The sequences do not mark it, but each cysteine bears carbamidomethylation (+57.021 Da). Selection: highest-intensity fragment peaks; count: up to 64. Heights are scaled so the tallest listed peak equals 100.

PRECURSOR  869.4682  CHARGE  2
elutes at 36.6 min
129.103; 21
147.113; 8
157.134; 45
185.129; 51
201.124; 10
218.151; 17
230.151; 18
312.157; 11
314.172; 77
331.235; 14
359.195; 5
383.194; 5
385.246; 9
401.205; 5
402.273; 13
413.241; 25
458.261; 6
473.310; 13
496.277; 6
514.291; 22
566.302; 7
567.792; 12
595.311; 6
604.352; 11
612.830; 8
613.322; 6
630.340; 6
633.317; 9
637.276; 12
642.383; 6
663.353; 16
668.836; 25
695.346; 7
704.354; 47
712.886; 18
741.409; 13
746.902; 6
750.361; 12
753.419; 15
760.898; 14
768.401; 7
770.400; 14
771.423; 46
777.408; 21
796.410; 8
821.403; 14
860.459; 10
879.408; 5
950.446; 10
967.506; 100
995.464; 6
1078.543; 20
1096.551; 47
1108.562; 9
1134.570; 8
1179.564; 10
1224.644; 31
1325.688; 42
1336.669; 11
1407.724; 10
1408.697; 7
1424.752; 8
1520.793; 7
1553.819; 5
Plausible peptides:
#1 AIEVTKEPEHMAALAK (99%)
Elemental formula: C76H128N20O24S
Mass error: +5.0 ppm
Bond coverage: 13 of 15
Precursor neutral mass: 1736.922 Da
Ions assigned: {"y9+": 967.506, "b3+": 314.172, "b2+": 185.129, "b13++": 704.354, "y10+": 1096.551, "b7+": 771.423, "a2+": 157.134, "y12+": 1325.688, "y11+": 1224.644, "b12++": 668.836, "b4+": 413.241, "b5+": 514.291, "y1-H2O+": 129.103, "y14++": 777.408, "y10-H2O+": 1078.543, "y13++": 712.886, "internal TK": 230.151, "y2+": 218.151, "y12++": 663.353, "b7-H2O+": 753.419, "y3+": 331.235, "b14++": 760.898, "y5+": 473.310, "y7+": 741.409, "y4+": 402.273, "internal PEHMAA": 637.276, "b10++": 567.792, "y6+": 604.352, "b12+": 1336.669, "y13-NH3+": 1407.724, "precursor-H2O++": 860.459, "y2-NH3+": 201.124, "b11++": 633.317, "y4-NH3+": 385.246, "y1+": 147.113, "y13+": 1424.752, "y11++": 612.830, "b10+": 1134.570, "b15++": 796.410, "b14+": 1520.793, "b13-H2O++": 695.346, "y14-H2O++": 768.401, "internal EVTK": 458.261, "b6+": 642.383, "b5-H2O+": 496.277, "internal TKE": 359.195, "y14+": 1553.819}

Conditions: In terms of species, the sample is from Homo sapiens. The spectra were recorded with HCD fragmentation.